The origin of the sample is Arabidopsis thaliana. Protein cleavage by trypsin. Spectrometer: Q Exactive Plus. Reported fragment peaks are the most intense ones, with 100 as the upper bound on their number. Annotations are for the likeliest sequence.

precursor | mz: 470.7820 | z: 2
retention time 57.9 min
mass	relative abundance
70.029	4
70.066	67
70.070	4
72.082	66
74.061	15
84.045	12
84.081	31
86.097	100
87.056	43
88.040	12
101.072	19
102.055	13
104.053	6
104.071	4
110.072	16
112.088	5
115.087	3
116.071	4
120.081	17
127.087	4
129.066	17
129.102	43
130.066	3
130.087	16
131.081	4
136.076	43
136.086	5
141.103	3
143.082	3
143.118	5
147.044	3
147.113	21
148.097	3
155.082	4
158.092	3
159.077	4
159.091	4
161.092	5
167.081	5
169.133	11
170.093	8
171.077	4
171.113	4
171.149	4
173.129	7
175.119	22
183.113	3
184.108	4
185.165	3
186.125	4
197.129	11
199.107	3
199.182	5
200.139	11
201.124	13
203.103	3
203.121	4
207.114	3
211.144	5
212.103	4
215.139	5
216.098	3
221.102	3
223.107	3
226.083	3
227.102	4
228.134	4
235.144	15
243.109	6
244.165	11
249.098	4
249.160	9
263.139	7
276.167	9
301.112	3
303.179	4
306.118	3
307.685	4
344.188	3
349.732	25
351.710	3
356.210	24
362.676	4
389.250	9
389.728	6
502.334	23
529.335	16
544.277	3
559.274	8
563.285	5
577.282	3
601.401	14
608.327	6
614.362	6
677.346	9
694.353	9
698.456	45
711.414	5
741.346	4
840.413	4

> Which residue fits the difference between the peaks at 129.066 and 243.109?
That is a gap of 114.043, so it matches asparagine (N) (residue mass 114.043).

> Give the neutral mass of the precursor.
It is 939.549 Da, since (m/z − 1.00728) × 2 gives that value.

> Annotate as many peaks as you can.
175.119 -> y1; 276.167 -> y2; 389.250 -> y3; 502.334 -> y4; 601.401 -> y5; 698.456 -> y6; 349.732 -> y6^2+; 129.066 -> b2; 243.109 -> b3; 158.092 -> y1-NH3; 226.083 -> b3-NH3; 101.072 -> a2; 70.066 -> immonium P; 72.082 -> immonium V; 74.061 -> immonium T; 86.097 -> immonium L/I; 87.056 -> immonium N; 112.088 -> immonium R-NH3

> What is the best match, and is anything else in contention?
GANPVLITR, probability 99%

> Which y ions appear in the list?
y1, y2, y3, y4, y5 and y6.